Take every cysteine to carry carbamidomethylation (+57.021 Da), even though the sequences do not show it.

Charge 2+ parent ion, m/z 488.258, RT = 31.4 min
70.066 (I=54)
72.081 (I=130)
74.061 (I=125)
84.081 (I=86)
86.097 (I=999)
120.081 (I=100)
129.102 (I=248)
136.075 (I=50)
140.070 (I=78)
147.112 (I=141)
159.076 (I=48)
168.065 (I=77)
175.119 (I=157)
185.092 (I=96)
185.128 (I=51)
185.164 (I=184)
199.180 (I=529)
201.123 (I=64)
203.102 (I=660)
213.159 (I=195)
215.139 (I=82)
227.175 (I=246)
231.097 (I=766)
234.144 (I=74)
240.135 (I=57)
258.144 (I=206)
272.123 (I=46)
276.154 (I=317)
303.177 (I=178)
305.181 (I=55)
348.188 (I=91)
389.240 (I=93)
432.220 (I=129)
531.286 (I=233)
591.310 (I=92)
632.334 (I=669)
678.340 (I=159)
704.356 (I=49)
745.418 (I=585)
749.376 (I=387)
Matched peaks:
immonium V 72.081
a1 74.061
immonium L/I 86.097
y1 175.119
TV internal 201.123
a2 203.102
IT internal 215.139
b2 231.097
y2 303.177
y3 432.220
y4 531.286
y5 632.334
y6 745.418
Peptide candidates:
  TEITVEQR [99%]
Chemical formula: C40H70N12O16
Share of listed intensity explained: 56%
Backbone bonds with an ion: 6 of 7
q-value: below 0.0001
Taxon: Amycolatopsis mediterranei
Precursor neutral mass: 974.501 Da
Likely co-fragmented peptide: LLASGSVNSK [z=2] - y1 147.112, b2 227.175, y2 234.144, y3 348.188, y6 591.310, y7 678.340, y8 749.376

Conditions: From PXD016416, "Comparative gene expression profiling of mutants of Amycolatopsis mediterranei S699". The sample under study is from Amycolatopsis mediterranei S699. Recorded for this sample: material: cells. Proteins were proteolysed with trypsin. Instrument for these spectra: Q Exactive.